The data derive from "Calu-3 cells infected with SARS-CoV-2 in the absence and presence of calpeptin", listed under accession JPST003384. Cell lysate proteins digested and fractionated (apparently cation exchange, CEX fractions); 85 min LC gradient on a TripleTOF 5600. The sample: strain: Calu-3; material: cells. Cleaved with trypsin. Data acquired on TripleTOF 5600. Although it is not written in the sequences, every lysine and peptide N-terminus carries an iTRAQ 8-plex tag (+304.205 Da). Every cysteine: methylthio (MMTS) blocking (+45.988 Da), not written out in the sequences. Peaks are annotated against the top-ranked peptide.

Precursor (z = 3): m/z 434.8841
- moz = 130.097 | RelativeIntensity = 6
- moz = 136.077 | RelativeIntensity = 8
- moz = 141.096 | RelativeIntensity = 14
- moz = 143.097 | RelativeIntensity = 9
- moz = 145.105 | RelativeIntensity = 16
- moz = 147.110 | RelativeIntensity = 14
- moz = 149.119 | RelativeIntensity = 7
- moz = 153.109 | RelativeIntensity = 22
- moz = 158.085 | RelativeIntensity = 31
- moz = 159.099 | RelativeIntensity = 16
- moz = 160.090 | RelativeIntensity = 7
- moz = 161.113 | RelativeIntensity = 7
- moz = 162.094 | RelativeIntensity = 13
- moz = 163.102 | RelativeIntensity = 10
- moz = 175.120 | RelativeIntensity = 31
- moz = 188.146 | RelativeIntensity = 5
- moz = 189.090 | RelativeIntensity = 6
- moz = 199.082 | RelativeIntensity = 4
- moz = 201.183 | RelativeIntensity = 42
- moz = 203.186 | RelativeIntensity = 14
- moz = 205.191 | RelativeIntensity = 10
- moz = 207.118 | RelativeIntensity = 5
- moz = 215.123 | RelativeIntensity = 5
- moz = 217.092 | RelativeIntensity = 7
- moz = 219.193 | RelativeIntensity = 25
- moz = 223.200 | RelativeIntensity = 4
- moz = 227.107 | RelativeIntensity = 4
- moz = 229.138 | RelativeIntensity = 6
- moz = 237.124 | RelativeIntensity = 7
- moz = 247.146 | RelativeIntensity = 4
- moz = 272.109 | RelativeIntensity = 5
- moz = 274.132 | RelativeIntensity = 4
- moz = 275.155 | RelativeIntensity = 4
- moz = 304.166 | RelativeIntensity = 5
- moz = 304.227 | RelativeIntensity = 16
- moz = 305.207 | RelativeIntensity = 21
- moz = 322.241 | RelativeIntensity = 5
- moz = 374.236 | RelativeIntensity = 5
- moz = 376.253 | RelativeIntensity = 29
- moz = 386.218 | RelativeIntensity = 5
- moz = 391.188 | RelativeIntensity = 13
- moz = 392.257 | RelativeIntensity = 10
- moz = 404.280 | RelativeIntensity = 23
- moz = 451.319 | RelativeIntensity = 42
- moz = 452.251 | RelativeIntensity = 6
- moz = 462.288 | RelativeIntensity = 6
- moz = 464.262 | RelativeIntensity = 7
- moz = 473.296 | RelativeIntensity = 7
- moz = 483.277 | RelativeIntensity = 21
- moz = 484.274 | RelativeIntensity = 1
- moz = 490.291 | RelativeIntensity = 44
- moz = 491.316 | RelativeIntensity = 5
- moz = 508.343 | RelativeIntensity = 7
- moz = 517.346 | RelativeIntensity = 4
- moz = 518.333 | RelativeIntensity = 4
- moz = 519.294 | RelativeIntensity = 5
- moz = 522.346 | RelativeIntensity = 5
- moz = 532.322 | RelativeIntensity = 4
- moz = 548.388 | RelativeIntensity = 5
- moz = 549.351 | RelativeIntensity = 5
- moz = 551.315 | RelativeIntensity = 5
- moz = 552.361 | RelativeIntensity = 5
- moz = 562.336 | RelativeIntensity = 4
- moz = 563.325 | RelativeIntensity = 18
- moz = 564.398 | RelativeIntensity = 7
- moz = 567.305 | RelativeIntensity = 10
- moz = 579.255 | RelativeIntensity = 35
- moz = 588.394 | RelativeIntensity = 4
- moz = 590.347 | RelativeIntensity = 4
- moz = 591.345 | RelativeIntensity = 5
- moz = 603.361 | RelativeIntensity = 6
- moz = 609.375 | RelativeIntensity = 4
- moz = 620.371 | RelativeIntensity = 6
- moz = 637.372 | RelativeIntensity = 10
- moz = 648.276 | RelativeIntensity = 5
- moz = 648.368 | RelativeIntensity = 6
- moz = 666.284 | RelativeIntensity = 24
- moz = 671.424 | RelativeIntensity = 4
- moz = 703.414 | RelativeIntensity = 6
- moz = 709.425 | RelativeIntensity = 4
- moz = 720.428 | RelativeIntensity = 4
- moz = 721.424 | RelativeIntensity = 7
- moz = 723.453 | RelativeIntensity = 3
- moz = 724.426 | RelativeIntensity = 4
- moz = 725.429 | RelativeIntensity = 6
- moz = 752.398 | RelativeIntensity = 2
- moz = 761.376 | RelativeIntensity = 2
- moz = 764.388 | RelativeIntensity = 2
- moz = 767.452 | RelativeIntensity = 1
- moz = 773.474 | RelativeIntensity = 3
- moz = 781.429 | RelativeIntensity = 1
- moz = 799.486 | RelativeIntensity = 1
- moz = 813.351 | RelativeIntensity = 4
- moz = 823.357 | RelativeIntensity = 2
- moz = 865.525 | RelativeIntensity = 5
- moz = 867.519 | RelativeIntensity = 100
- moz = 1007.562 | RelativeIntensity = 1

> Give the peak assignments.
[(490.29, "b2"), (579.26, "y5"), (175.12, "y1"), (376.25, "b1"), (666.28, "y6"), (391.19, "y3"), (637.37, "b3"), (304.17, "y2"), (648.28, "y6-H2O"), (609.38, "a3"), (813.35, "y7"), (764.39, "b5-NH3"), (781.43, "b5")]

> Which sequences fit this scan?
ANFSGMSER
Chance of being right: 0.99